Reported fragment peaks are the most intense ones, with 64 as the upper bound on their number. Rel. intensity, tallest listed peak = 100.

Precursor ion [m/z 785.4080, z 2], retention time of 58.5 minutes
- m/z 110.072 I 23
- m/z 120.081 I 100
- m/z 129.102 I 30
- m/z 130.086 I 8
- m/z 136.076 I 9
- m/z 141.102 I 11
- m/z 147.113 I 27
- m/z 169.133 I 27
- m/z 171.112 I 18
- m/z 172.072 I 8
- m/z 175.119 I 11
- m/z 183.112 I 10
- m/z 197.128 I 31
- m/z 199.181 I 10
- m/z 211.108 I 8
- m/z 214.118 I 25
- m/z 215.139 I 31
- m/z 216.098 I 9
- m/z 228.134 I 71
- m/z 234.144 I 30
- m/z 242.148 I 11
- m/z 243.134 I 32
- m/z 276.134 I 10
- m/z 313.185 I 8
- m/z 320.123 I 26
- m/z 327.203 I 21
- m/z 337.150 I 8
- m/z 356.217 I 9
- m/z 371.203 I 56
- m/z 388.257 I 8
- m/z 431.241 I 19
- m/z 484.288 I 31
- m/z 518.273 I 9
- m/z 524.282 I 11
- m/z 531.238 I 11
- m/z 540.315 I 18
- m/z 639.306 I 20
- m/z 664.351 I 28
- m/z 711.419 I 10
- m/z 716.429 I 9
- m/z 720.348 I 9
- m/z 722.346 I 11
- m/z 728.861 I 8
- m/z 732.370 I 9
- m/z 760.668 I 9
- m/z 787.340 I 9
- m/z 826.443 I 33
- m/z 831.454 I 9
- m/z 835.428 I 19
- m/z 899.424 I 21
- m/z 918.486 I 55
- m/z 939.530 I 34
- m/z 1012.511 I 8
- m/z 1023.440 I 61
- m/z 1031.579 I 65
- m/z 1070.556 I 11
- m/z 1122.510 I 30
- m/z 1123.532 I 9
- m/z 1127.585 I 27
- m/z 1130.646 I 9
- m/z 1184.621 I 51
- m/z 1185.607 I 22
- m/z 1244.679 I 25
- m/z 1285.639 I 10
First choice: IGNTGGMLDNILHSK - 99%
Precursor mass error: +2.1 ppm
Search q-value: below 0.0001
Residues whose order the peaks leave open: N10-I11
Marked peaks:
  147.11 y1
  234.14 y2
  371.20 y3
  484.29 y4
  711.42 y6
  826.44 y7
  939.53 y8
  1070.56 y9
  1127.59 y10
  1184.62 y11
  1285.64 y12
  728.86 y14^2
  171.11 b2
  129.10 y1-H2O
  130.09 y1-NH3
  720.35 y14-NH3^2
  216.10 int TGG
  110.07 H immonium
Another precursor seems to contribute: LNVNVISDTQVLQK (2+), giving b2 228.13, b3 327.20, y3 388.26, b5 540.32, y6 716.43, y7 831.45, y8 918.49, y10 1130.65, y11 1244.68

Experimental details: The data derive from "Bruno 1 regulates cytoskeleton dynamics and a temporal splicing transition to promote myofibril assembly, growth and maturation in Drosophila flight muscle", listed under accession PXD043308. Taxonomy: Drosophila melanogaster. Sample details: material: flight muscle. The enzyme used for digestion was trypsin. Tandem mass spectra were obtained on Q Exactive HF by means of HCD fragmentation.